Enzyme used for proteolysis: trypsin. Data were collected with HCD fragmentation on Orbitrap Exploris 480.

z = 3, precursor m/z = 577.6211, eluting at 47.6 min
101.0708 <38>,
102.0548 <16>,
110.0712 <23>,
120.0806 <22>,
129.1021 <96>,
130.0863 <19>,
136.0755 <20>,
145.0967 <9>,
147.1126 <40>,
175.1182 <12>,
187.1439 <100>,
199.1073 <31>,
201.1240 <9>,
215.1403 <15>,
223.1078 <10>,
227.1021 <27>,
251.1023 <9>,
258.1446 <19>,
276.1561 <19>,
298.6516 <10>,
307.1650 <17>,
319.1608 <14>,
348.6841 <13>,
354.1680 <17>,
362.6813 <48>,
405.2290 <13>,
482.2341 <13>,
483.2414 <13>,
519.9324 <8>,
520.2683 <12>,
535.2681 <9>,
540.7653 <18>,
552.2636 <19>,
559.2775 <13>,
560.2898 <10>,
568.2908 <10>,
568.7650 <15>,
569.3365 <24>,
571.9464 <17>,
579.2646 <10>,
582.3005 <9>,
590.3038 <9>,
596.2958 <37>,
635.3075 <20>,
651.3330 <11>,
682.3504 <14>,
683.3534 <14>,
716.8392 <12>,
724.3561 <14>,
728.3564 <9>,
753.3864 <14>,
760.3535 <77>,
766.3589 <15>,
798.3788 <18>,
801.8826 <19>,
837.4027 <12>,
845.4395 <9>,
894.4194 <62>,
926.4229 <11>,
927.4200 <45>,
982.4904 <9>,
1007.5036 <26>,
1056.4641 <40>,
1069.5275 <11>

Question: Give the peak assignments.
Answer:
147.1126  y1 +K
276.1561  y2 +E
552.2636  y4 +FE
651.3330  y5 +V
766.3589  y6 +D
837.4027  y7 +A
894.4194  y8 +G
1007.5036  y9 +I
801.8826  y14++
596.2958  b5
298.6516  b5++
724.3561  b6 +Q
362.6813  b6++
540.7653  b10++
590.3038  b11++ +V
728.3564  b13++ +FE
129.1021  y1-H2O
130.0863  y1-NH3
258.1446  y2-H2O
559.2775  y10-H2O++
579.2646  b5-NH3
354.1680  b6-NH3++
571.9464  precursor-NH3+++
101.0708  imm Q
102.0548  imm E
110.0712  imm H
120.0806  imm F

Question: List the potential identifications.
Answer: KMQAHQIGADVFEEK [very high]
Probably co-isolated: TISYAESHDQALVGDK, 3+, precursor 578.61. Ions: b2 215.1403, y3 319.1608, y8 845.4395, y9 982.4904, y10 1069.5275